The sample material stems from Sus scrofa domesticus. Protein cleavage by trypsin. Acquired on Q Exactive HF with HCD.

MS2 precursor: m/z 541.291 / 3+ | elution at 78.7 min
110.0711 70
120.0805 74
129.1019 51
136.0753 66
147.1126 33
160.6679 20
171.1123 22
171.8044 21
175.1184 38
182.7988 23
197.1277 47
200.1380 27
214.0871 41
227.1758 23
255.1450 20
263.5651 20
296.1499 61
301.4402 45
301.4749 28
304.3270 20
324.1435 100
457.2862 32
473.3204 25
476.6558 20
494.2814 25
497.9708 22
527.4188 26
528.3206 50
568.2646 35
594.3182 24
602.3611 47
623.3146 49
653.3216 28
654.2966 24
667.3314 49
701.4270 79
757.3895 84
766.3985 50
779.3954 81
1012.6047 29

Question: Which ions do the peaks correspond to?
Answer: 110.07 is H immonium | 120.08 is F immonium | 129.10 is y1-H2O | 147.11 is y1 | 296.15 is a2 | 324.14 is b2 | 457.29 is y4 | 528.32 is y5 | 568.26 is b4 | 667.33 is b5 | 757.39 is y7 | 766.40 is b6

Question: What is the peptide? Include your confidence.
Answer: HWPFVVVNDAGRPK
P(correct): 99%
Probable co-eluting peptide: VPQVSTPTLVEVARK (3+, m/z 541.99): 197.13 is b2 | 473.32 is y4 | 602.36 is y5 | 701.43 is y6 | 1012.60 is y9